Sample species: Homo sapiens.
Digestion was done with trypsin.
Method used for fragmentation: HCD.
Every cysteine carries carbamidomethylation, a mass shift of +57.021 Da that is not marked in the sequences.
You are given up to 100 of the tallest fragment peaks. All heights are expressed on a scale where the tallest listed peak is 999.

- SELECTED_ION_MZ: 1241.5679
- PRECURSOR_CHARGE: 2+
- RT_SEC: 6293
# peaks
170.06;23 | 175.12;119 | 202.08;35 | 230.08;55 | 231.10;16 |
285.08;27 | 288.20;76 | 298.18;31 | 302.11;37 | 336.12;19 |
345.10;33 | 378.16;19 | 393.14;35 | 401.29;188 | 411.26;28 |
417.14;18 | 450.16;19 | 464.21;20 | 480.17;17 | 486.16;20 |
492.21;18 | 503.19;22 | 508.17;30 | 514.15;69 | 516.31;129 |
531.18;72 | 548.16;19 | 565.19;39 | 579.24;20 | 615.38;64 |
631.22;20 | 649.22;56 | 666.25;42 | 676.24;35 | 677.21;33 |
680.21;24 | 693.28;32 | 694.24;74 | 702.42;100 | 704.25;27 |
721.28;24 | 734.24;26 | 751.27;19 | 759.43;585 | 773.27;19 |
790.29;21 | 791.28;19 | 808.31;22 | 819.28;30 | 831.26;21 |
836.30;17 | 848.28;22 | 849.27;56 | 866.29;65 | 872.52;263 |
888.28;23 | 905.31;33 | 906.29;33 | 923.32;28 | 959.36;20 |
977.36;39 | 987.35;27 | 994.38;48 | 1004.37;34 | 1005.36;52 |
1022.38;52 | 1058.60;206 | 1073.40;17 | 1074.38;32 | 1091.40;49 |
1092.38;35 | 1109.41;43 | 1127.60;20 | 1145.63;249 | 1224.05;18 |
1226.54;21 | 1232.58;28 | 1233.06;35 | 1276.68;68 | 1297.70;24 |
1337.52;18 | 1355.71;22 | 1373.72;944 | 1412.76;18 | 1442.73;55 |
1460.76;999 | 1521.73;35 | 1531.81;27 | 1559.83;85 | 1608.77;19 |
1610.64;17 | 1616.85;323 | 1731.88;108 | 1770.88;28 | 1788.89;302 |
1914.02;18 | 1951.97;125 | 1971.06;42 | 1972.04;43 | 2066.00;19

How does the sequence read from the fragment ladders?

The neutral mass calculated from the precursor m/z 1241.5679 and charge 2+ is 2481.121 Da.

y ions in order from the C-terminus, measured from water plus a proton (19.018):
y1 175.12: +156.10 = R
y2 288.20: +113.08 = L/I
y3 401.29: +113.09 = L/I
y4 516.31: +115.02 = D
y5 615.38: +99.07 = V
y6 702.42: +87.04 = S
y7 759.43: +57.01 = G
y8 872.52: +113.09 = L/I
y9 1058.60: +186.08 = W
y10 1145.63: +87.03 = S
y11 1276.68: +131.05 = M
y12 1373.72: +97.04 = P
y13 1460.76: +87.04 = S
y14 1559.83: +99.07 = V
y15 1616.85: +57.02 = G
y16 1731.88: +115.03 = D
y17 1788.89: +57.01 = G
y18 1951.97: +163.08 = Y
y19 2066.00: +114.03 = N
Delta (MH+ - last y): 416.13 = a stretch that the mass alone does not identify

For the b series, read from the N-terminus and start from a proton (1.007):
b2 302.11: +301.10 = a gap that fits D + W (order open)
b3 417.14: +115.03 = perhaps D
b4 531.18: +114.04 = N
b5 694.24: +163.06 = Y
b6 751.27: +57.03 = G
b7 866.29: +115.02 = D
b8 923.32: +57.03 = G
b9 1022.38: +99.06 = V
b10 1109.41: +87.03 = S
b12 1337.52: +228.11 = a gap that fits D + L/I, or E + V, or M + P (order open)
b14 1610.64: +273.12 = a gap that fits C(+57.02) + L/I, or S + W (order open)

These singly charged ions give only part of the sequence: <301.10><115.03>NYGDGVSPMSWLGSVDLLR. I and L are not distinguished.

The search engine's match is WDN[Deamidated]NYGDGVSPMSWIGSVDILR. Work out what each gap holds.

Gap 301.10 -> WD (301.106)
Gap 115.03 -> N[Deamidated] (115.027)
Its calculated mass is 2481.127 Da, and the precursor gives 2481.121.

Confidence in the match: probable
Ion assignments:
m/z 175.12: y1
m/z 202.08: internal-N[Deamidated]N-CO
m/z 230.08: internal-N[Deamidated]N
m/z 288.20: y2
m/z 302.11: b2
m/z 336.12: internal-YGD
m/z 345.10: internal-DN[Deamidated]N
m/z 393.14: internal-N[Deamidated]NY
m/z 401.29: y3
m/z 417.14: b3
m/z 450.16: internal-N[Deamidated]NYG
m/z 503.19: a4
m/z 508.17: internal-DN[Deamidated]NY
m/z 514.15: b4-NH3
m/z 516.31: y4
m/z 531.18: b4
m/z 615.38: y5
m/z 666.25: a5
m/z 676.24: b5-H2O
m/z 677.21: b5-NH3
m/z 694.24: b5
m/z 702.42: y6
m/z 734.24: b6-NH3
m/z 751.27: b6
m/z 759.43: y7
m/z 848.28: b7-H2O
m/z 849.27: b7-NH3
m/z 866.29: b7
m/z 872.52: y8
m/z 905.31: b8-H2O
m/z 906.29: b8-NH3
m/z 923.32: b8
m/z 1004.37: b9-H2O
m/z 1005.36: b9-NH3
m/z 1022.38: b9
m/z 1058.60: y9
m/z 1091.40: b10-H2O
m/z 1092.38: b10-NH3
m/z 1109.41: b10
m/z 1145.63: y10
m/z 1232.58: precursor-H2O²⁺
m/z 1233.06: precursor-NH3²⁺
m/z 1276.68: y11
m/z 1337.52: b12
m/z 1355.71: y12-H2O
m/z 1373.72: y12
m/z 1442.73: y13-H2O
m/z 1460.76: y13
m/z 1559.83: y14
m/z 1610.64: b14
m/z 1616.85: y15
m/z 1731.88: y16
m/z 1770.88: y17-H2O
m/z 1788.89: y17
m/z 1951.97: y18
m/z 2066.00: y19